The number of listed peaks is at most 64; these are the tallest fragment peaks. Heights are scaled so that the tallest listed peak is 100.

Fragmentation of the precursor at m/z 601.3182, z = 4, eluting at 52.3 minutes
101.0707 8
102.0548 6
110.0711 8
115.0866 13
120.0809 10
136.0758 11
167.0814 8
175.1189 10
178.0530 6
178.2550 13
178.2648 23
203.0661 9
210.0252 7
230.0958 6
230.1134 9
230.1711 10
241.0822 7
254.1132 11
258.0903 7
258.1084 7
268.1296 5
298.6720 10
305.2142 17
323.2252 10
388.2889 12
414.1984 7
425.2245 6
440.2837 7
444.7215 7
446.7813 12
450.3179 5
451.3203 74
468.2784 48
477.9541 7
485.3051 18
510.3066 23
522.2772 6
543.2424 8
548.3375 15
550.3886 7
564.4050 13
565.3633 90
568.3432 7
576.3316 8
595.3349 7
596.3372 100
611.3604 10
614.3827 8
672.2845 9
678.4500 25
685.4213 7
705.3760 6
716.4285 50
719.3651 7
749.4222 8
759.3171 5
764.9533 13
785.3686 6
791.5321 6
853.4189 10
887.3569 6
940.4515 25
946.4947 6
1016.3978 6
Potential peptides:
1. (+304.21)-YQPC(+57.02)SPSTQEELINK(+304.21): 99%
Modified residues: a TMTpro tag on the N-terminus, carbamidomethylation on C4 and a TMTpro tag on K15; Calculated mass: 2401.2445 Da; Bonds covered: 8 of 14; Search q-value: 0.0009; From protein: Elongation factor G, mitochondrial (Gfm1, Q8K0D5); Species: Mus musculus; Order not shown by the fragments: P3-C4, P6-E11
Labelled peaks:
101.0707 8 Q immonium
102.0548 6 E immonium
110.0711 8 unknown
115.0866 13 unknown
120.0809 10 unknown
136.0758 11 Y immonium
167.0814 8 unknown
175.1189 10 unknown
178.0530 6 unknown
178.2550 13 unknown
178.2648 23 unknown
203.0661 9 unknown
210.0252 7 unknown
230.0958 6 internal PC(+57.02)-CO
230.1134 9 internal TQ
230.1711 10 unknown
241.0822 7 unknown
254.1132 11 unknown
258.0903 7 internal PC(+57.02)
258.1084 7 internal QE
268.1296 5 unknown
298.6720 10 unknown
305.2142 17 tag ion
323.2252 10 unknown
388.2889 12 unknown
414.1984 7 internal PSTQ
425.2245 6 unknown
440.2837 7 a1
444.7215 7 unknown
446.7813 12 unknown
450.3179 5 unknown
451.3203 74 y1
468.2784 48 b1
477.9541 7 unknown
485.3051 18 unknown
510.3066 23 unknown
522.2772 6 unknown
543.2424 8 internal PSTQE
548.3375 15 y2-NH3
550.3886 7 unknown
564.4050 13 unknown
565.3633 90 y2
568.3432 7 a2
576.3316 8 unknown
595.3349 7 unknown
596.3372 100 b2
611.3604 10 unknown
614.3827 8 unknown
672.2845 9 internal PSTQEE
678.4500 25 y3
685.4213 7 unknown
705.3760 6 unknown
716.4285 50 unknown
719.3651 7 unknown
749.4222 8 unknown
759.3171 5 unknown
764.9533 13 unknown
785.3686 6 unknown
791.5321 6 y4
853.4189 10 b4
887.3569 6 unknown
940.4515 25 b5
946.4947 6 unknown
1016.3978 6 unknown

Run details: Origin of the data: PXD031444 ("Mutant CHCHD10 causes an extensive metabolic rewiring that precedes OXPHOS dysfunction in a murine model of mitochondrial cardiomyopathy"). The sample comes from Mus musculus. Experimental condition: material: heart. The digest was prepared with trypsin. Precursors were fragmented using HCD; instrument: Orbitrap Fusion Lumos.